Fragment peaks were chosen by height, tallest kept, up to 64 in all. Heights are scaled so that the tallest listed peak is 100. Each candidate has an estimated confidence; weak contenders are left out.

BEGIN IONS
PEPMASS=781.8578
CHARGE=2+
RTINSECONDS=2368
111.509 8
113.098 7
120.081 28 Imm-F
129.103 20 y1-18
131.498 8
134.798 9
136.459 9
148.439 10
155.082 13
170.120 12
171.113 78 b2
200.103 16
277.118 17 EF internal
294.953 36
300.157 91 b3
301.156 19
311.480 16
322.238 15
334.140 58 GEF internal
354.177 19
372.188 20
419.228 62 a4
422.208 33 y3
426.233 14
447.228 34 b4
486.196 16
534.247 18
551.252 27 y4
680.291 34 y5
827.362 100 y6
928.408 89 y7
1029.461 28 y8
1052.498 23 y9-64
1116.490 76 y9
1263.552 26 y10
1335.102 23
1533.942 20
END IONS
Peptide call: IGEFSTTFEEM(ox)QK
Confidence: confident
Next best: none found
Modified residues: oxidation on M11 | Calculated monoisotopic mass: 1561.6970 Da | Error: +2.6 ppm | Explained intensity: 73% | Measured neutral mass: 1561.701 Da

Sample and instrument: The sample was sourced from Homo sapiens. MS2 fragmentation method: HCD.